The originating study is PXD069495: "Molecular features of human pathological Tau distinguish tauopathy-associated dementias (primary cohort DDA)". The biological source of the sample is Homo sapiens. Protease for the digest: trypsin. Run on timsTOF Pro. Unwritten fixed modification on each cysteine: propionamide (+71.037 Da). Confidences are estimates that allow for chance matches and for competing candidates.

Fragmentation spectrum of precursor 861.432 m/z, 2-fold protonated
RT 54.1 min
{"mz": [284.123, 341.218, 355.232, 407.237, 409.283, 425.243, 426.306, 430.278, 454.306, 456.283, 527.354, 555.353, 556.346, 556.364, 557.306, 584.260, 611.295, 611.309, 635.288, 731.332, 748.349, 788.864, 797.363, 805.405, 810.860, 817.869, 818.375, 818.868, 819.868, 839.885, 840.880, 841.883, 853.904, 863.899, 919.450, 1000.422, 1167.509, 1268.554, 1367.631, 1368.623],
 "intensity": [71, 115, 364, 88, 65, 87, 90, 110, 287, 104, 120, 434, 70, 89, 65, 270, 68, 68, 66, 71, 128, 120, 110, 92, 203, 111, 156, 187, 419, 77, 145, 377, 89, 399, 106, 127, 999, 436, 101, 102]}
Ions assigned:
ion	m/z
y4	611.295
y6	797.363
y10	1167.509
y10++	584.260
y11	1268.554
y12	1367.631
y13++	748.349
b3	355.232
b4	454.306
b5	555.353
a4	426.306
a5	527.354
PAD internal	284.123
LQV internal	341.218
y12 13C	1368.623
Matches:
* LLQVTPADSGEYVCR | very likely
Theoretical neutral mass: 1720.8454 Da
Share of listed intensity explained: 51%
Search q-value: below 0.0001
Species: Homo sapiens